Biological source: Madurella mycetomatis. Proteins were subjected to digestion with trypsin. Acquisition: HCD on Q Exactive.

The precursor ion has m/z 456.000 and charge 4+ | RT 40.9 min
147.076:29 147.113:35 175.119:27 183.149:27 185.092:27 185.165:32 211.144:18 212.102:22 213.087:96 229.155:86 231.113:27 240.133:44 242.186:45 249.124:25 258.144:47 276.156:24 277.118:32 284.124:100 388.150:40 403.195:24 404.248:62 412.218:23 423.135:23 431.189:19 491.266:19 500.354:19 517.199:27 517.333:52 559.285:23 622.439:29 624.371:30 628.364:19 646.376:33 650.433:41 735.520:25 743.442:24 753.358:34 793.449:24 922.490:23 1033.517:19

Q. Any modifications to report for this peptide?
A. No, nothing to report.

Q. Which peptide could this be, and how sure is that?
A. VLKPDAFQEFELKEK, high

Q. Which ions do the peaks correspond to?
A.
  147.11 y1
  276.16 y2
  404.25 y3
  517.33 y4
  646.38 y5
  793.45 y6
  922.49 y7
  624.37 b6
  258.14 y2-H2O
  628.36 y5-H2O
  1033.52 y8-NH3
  211.14 b4-NH3++
  185.17 a2
  284.12 internal PDA
  412.22 internal KPDA
  431.19 internal PDAF

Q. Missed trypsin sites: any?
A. Yes, 1: after K13.

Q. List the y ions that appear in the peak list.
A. y1, y2, y3, y4, y5, y6 and y7.

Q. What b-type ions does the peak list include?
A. b6.